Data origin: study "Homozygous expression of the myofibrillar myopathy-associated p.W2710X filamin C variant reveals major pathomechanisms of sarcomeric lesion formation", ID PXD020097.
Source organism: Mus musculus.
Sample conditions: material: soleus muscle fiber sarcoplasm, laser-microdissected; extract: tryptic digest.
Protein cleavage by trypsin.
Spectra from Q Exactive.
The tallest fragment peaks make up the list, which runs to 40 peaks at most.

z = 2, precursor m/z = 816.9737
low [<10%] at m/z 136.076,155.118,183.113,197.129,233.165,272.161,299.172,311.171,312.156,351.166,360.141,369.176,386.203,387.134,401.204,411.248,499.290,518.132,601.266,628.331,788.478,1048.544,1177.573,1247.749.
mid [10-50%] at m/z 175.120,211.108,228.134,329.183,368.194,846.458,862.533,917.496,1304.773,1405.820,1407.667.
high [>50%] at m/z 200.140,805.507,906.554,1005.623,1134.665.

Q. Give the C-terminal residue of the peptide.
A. Arginine, R.

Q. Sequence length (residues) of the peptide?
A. 15 residues long.

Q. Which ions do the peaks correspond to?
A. y1 (175.120), y3 (411.248), y7 (805.507), y8 (906.554), y9 (1005.623), y10 (1134.665), y11 (1247.749), y12 (1304.773), y13 (1405.820), b2 (228.134), b3 (329.183), b4 (386.203), b5 (499.290), b6 (628.331), y7-NH3 (788.478), b2-NH3 (211.108), b3-H2O (311.171), b3-NH3 (312.156), b4-H2O (368.194), b4-NH3 (369.176), a2 (200.140), internal LTG (272.161), internal TGLE (401.204)

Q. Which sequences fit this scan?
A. NLTGLEVTPALLHVR - almost certain
Likely co-fragmented peptide: NLTEEMAGLDETIAK, charge 2, m/z 817.90; its peaks: y8 (846.458), y9 (917.496), y10 (1048.544), y11 (1177.573), y13 (1407.667)